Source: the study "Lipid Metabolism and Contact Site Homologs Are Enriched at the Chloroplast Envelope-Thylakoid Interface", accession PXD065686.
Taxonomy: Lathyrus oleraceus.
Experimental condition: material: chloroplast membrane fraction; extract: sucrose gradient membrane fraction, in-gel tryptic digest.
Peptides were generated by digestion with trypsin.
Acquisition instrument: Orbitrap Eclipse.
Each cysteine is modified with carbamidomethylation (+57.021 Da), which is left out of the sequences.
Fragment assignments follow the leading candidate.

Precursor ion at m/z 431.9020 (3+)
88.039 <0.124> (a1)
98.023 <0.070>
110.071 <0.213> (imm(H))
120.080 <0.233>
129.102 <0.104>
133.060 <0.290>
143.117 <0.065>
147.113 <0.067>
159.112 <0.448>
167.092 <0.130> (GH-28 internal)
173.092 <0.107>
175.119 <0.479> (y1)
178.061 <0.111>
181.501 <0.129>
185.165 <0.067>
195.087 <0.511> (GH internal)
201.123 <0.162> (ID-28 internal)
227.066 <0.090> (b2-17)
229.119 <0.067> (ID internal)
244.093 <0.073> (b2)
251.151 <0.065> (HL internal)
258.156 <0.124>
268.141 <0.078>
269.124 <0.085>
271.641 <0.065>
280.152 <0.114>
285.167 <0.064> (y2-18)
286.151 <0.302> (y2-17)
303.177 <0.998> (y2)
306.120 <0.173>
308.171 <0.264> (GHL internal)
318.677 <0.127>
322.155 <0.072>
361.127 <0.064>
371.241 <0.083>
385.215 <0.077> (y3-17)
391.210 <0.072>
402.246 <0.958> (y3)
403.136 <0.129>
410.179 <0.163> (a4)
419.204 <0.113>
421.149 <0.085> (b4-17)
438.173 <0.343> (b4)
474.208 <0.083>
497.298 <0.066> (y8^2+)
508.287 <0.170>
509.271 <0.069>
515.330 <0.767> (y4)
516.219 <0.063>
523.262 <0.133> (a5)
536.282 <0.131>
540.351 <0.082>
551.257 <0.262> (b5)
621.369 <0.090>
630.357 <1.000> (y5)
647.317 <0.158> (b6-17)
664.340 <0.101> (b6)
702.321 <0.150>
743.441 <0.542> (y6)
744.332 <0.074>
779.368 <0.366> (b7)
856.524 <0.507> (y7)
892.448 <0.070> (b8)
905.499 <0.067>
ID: DQGHLIDLVQR
Match probability: 0.99
Modified residues: none | Theoretical neutral mass: 1292.6837 Da | Error: +0.4 ppm | Bonds covered: 9 of 10 | From protein: ATP-dependent zinc metalloprotease FTSH 9 (KIW84_054568, A0A9D4WTE8) | Position in protein: 705-715 | Measured neutral mass: 1292.684 Da | Order not fixed by the main ion series: D1-Q2